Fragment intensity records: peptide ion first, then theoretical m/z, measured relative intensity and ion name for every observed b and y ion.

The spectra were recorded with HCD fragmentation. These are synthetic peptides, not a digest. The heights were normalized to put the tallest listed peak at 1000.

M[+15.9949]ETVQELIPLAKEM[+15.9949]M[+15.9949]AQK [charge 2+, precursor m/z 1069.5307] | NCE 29
275.171   86 y2; 277.085   217 b2; 346.208   80 y3
378.133   273 b3; 477.201   116 b4; 605.260   118 b5
640.279   82 y5; 734.303   247 b6; 847.387   292 b7
960.471   219 b8; 968.454   186 y8; 1178.591   1000 y10
1291.675   99 y11; 1404.759   109 y12

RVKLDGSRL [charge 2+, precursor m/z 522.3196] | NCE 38
132.102   264 y1; 432.257   931 y4; 456.772   268 b8++
497.356   158 b4; 547.283   168 y5; 612.383   1000 b5
788.462   260 y7; 887.531   394 y8

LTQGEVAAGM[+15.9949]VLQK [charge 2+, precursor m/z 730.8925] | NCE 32
147.113   177 y1; 215.139   214 b2; 275.171   223 y2
343.198   37 b3; 388.255   325 y3; 400.219   120 b4
487.324   148 y4; 529.262   135 b5; 634.359   121 y5
674.350   32 y13++; 691.381   499 y6; 762.418   652 y7
833.455   1000 y8; 932.523   515 y9; 974.461   58 b10
1061.566   134 y10; 1073.530   34 b11; 1118.587   521 y11
1246.646   96 y12

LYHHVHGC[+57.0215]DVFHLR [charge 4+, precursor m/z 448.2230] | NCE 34
175.119   1000 y1; 286.669   144 y4++; 288.203   527 y2
414.214   168 b3; 425.262   802 y3; 459.560   372 y11+++
502.243   187 y8++; 502.730   148 b8++; 505.246   789 y12+++
559.600   172 y13+++; 560.243   444 b9++; 570.772   701 y9++
572.330   795 y4; 620.306   266 y10++; 688.836   365 y11++
1003.478   322 y8

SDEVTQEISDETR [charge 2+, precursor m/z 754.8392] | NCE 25
175.119   40 y1; 203.066   217 b2; 276.167   92 y2
332.109   761 b3; 405.209   78 y3; 431.177   320 b4
489.230   15 y8++; 520.236   129 y4; 532.225   157 b5
539.754   68 y9++; 589.288   31 y10++; 607.268   614 y5
653.810   40 y11++; 660.284   64 b6; 720.352   446 y6
789.326   163 b7; 849.395   479 y7; 902.410   80 b8
977.453   397 y8; 989.442   20 b9; 1078.501   1000 y9
1104.469   5 b10; 1177.570   147 y10; 1233.512   12 b11
1306.612   19 y11; 1334.559   5 b12

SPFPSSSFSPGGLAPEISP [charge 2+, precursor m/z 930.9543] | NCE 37
116.071   919 y1; 185.092   367 b2; 203.103   1000 y2
316.187   42 y3; 332.160   256 b3; 429.213   118 b4
516.245   99 b5; 542.282   221 y5; 603.277   79 b6
613.319   30 y6; 690.309   74 b7; 837.378   188 b8
924.410   267 b9; 937.499   24 y10; 1021.463   18 b10
1078.484   36 b11; 1135.505   321 b12; 1248.589   118 b13
1319.627   160 b14; 1545.722   18 b16

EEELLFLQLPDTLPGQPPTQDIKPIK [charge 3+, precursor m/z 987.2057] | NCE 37
147.113   121 y1; 259.092   385 b2; 260.197   34 y2
357.250   424 y3; 388.135   517 b3; 485.345   170 y4
501.219   257 b4; 520.311   49 y9++; 568.837   403 y10++
598.429   127 y5; 614.303   178 b5; 709.904   105 y13++
713.456   70 y6; 761.372   124 b6; 766.446   14 y14++
841.514   45 y7; 874.456   56 b7; 923.009   16 y17++
942.562   41 y8; 979.552   18 y18++; 1002.514   36 b8
1039.615   171 y9; 1115.598   28 b9; 1136.667   1000 y10
1321.747   59 y12; 1418.800   526 y13; 1531.884   22 y14
1845.012   69 y17

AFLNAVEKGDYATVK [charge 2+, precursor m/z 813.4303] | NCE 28
147.113   502 y1; 219.113   947 b2; 246.181   404 y2
332.197   312 b3; 347.229   289 y3; 418.266   156 y4
446.240   300 b4; 517.277   586 b5; 555.295   43 y10++
581.329   562 y5; 590.814   271 y11++; 604.801   63 b11++
616.345   232 b6; 640.320   58 b12++; 647.836   606 y12++
690.843   66 b13++; 696.356   123 y6; 704.378   1000 y13++
745.388   178 b7; 753.378   788 y7; 777.912   203 y14++
873.483   60 b8; 881.473   592 y8; 1010.515   990 y9
1045.531   336 b10; 1109.584   772 y10; 1180.621   376 y11
1208.595   95 b11; 1279.632   121 b12; 1294.664   522 y12
1380.679   114 b13; 1479.748   120 b14

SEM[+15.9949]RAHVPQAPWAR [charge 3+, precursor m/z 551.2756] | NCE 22
175.119   46 y1; 217.082   14 b2; 364.661   223 b6++
413.222   1000 y7++; 414.195   406 b7++; 462.756   53 y8++
526.751   43 b9++; 529.288   111 y4; 562.269   84 b10++
600.325   84 y5; 703.835   19 b12++; 728.314   97 b6
825.437   409 y7; 827.383   406 b7; 924.505   16 y8

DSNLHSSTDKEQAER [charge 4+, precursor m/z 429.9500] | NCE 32
175.119   443 y1; 203.066   182 b2; 284.130   52 b5++
304.162   218 y2; 317.109   64 b3; 375.199   626 y3
380.701   372 y6++; 429.869   566 y11+++; 430.193   635 b4
438.215   269 y7++; 448.201   48 b12+++; 467.564   118 y12+++
488.738   321 y8++; 503.257   834 y4; 505.578   202 y13+++
532.254   333 y9++; 534.589   76 y14+++; 567.252   85 b5
575.770   909 y10++; 632.300   1000 y5; 644.300   477 y11++
760.395   216 y6; 875.422   137 y7; 976.469   98 y8
1063.501   93 y9; 1150.533   104 y10

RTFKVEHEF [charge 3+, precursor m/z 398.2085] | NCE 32
166.086   403 y1; 258.156   234 b2; 267.163   19 b4++
295.129   12 y2; 316.698   85 b5++; 330.653   12 y5++
381.219   40 b6++; 394.701   11 y6++; 405.224   390 b3
432.188   220 y3; 449.748   1000 b7++; 468.235   7 y7++
514.270   147 b8++; 533.319   314 b4; 561.230   117 y4
632.388   38 b5; 660.299   107 y5; 761.430   108 b6
788.394   22 y6; 898.489   6 b7

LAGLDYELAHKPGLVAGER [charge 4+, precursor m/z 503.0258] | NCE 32
175.119   93 y1; 185.128   336 b2; 216.614   9 y4++
242.150   151 b3; 355.205   6 y10+++; 361.183   118 y3
378.884   11 y11+++; 399.727   136 y8++; 416.579   20 y12+++
432.220   311 y4; 459.593   14 y13+++; 463.775   168 y9++
470.261   28 b5; 513.947   115 y14+++; 531.289   162 y5
532.304   273 y10++; 552.290   152 y15+++; 567.823   247 y11++
569.314   12 b17+++; 589.984   123 y16+++; 608.992   338 y17+++
612.328   7 b18+++; 624.365   328 y12++; 632.671   185 y18+++
633.324   140 b6; 644.373   39 y6; 688.886   312 y13++
701.394   78 y7; 762.367   37 b7; 770.418   344 y14++
798.447   1000 y8; 827.931   677 y15++; 875.451   7 b8
884.473   36 y16++; 912.984   49 y17++; 926.542   135 y9
1063.601   61 y10; 1134.638   25 y11; 1247.722   7 y12

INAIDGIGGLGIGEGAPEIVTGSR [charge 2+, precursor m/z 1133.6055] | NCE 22
175.119   78 y1; 228.134   55 b2; 262.151   49 y2
299.171   245 b3; 319.172   216 y3; 412.255   133 b4
420.220   496 y4; 519.289   357 y5; 527.282   223 b5
584.304   241 b6; 632.373   90 y6; 697.388   436 b7
754.409   136 b8; 785.415   20 y17++; 811.431   166 b9
841.957   19 y18++; 858.468   1000 y8; 870.468   162 y19++
924.515   384 b10; 927.981   115 y20++; 929.505   129 y9
981.536   160 b11; 984.523   91 y21++; 986.527   351 y10
1020.042   133 y22++; 1077.063   32 y23++; 1094.620   405 b12
1115.569   166 y11; 1151.642   71 b13; 1172.591   917 y12
1280.684   137 b14; 1285.675   117 y13; 1337.706   41 b15
1342.696   636 y14; 1408.743   334 b16; 1455.780   105 y15
1512.802   198 y16; 1569.823   609 y17; 1634.838   27 b18
1682.907   37 y18; 1739.929   91 y19; 1747.922   42 b19
1846.991   45 b20; 1854.956   60 y20